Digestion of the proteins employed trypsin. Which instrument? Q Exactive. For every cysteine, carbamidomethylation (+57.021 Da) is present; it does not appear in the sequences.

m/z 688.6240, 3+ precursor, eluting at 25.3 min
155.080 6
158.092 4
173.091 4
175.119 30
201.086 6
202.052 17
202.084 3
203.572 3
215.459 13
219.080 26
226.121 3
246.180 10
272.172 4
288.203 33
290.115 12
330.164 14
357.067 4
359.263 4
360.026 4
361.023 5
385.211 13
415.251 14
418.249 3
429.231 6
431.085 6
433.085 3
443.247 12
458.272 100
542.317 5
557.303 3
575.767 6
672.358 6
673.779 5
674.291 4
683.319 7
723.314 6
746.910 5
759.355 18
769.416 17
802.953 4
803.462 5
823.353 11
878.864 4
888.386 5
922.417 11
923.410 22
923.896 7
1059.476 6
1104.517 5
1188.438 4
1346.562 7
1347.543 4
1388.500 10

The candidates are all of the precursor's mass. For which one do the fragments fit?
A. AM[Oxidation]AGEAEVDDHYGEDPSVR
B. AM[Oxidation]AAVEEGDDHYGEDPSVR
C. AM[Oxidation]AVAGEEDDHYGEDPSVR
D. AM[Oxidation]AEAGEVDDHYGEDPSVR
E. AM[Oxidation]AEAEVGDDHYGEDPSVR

Final answer: E, AM[Oxidation]AEAEVGDDHYGEDPSVR.

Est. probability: 99%
Peak identities:
  155.080 b2-CH4SO
  158.092 y1-NH3
  173.091 int(AE-CO)
  175.119 y1
  201.086 int(AE)
  219.080 b2
  290.115 b3
  458.272 y4
  673.779 y12 2+
  723.314 y13 2+
  759.355 y7
  823.353 y15 2+
  878.864 y16-H2O 2+
  922.417 y8
  923.410 y17 2+
  1059.476 y9
  1346.562 y12